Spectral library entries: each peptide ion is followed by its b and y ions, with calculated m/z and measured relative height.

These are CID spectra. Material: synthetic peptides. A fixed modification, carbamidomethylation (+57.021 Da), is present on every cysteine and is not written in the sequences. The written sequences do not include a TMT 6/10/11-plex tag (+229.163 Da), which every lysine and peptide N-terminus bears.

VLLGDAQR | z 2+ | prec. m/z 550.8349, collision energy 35
- 175.119 0.07 <y1>
- 329.239 0.16 <b1>
- 330.177 0.01 <y6^2+>
- 374.215 0.92 <y3>
- 442.323 0.17 <b2>
- 489.242 0.01 <y4>
- 546.263 0.02 <y5>
- 555.407 0.07 <b3>
- 612.428 0.04 <b4>
- 659.347 0.09 <y6>
- 727.455 1.00 <b5>
- 772.431 0.23 <y7>
- 798.492 0.09 <b6>
- 926.551 0.10 <b7>

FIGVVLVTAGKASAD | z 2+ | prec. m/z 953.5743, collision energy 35
- 377.239 0.18 <b1>
- 424.737 0.02 <y7^2+>
- 475.261 0.06 <y8^2+>
- 490.323 0.13 <b2>
- 524.795 0.04 <y9^2+>
- 547.344 0.24 <b3>
- 581.337 0.16 <y10^2+>
- 630.872 0.02 <y11^2+>
- 646.413 0.43 <b4>
- 680.406 0.10 <y12^2+>
- 708.917 0.07 <y13^2+>
- 720.409 0.06 <y5>
- 745.481 0.57 <b5>
- 765.459 0.14 <y14^2+>
- 772.502 0.53 <b11^2+>
- 777.430 0.38 <y6>
- 808.021 0.33 <b12^2+>
- 848.468 0.24 <y7>
- 851.537 0.57 <b13^2+>
- 858.565 0.73 <b6>
- 887.056 1.00 <b14^2+>
- 957.633 0.11 <b7>
- 1048.584 0.26 <y9>
- 1058.681 0.12 <b8>
- 1129.718 0.04 <b9>
- 1161.668 0.33 <y10>
- 1186.740 0.04 <b10>
- 1260.736 0.27 <y11>
- 1359.804 0.08 <y12>
- 1416.826 0.24 <y13>
- 1529.910 0.13 <y14>
- 1543.998 0.02 <b11>

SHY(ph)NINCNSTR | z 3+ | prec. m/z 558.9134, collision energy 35
- 175.119 0.15 <y1>
- 227.634 0.05 <b2^2+>
- 239.124 0.02 <y4^2+>
- 276.167 0.03 <y2>
- 317.202 0.04 <b1>
- 319.140 0.06 <y5^2+>
- 349.149 0.16 <b3^2+>
- 363.199 0.11 <y3>
- 376.161 0.29 <y6^2+>
- 406.171 1.00 <b4^2+>
- 432.703 0.15 <y7^2+>
- 454.261 0.25 <b2>
- 462.713 0.83 <b5^2+>
- 477.242 0.31 <y4>
- 489.725 0.03 <y8^2+>
- 519.734 0.83 <b6^2+>
- 599.749 0.05 <b7^2+>
- 611.240 0.05 <y9^2+>
- 637.272 0.36 <y5>
- 656.771 0.17 <b8^2+>
- 697.291 0.08 <b3>
- 700.287 0.08 <b9^2+>
- 750.811 0.16 <b10^2+>
- 751.315 0.81 <y6>
- 811.334 0.07 <b4>
- 864.399 0.10 <y7>
- 924.418 0.11 <b5>
- 978.442 0.07 <y8>
- 1038.461 0.03 <b6>
- 1221.472 0.01 <y9>

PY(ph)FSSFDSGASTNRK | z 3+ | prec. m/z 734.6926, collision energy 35
- 374.237 0.01 <y4^2+>
- 376.276 0.18 <y1>
- 417.753 0.03 <y5^2+>
- 453.272 0.02 <y6^2+>
- 481.783 0.04 <y7^2+>
- 525.299 1.00 <y8^2+>
- 532.377 0.01 <y2>
- 570.253 0.05 <b2>
- 582.812 0.05 <y9^2+>
- 646.420 0.03 <y3>
- 656.346 0.08 <y10^2+>
- 699.862 0.10 <y11^2+>
- 717.321 0.22 <b3>
- 743.378 0.03 <y12^2+>
- 747.467 0.01 <y4>
- 804.353 0.03 <b4>
- 816.913 0.05 <y13^2+>
- 834.500 0.03 <y5>
- 891.385 0.02 <b5>
- 905.537 0.03 <y6>
- 913.901 0.03 <b14^2+>
- 938.427 0.08 <y14^2+>
- 962.558 0.03 <y7>
- 1038.453 0.03 <b6>
- 1049.590 0.05 <y8>
- 1153.480 0.41 <b7>
- 1164.617 0.02 <y9>
- 1240.512 0.03 <b8>
- 1297.534 0.01 <b9>
- 1311.685 0.09 <y10>
- 1368.571 0.02 <b10>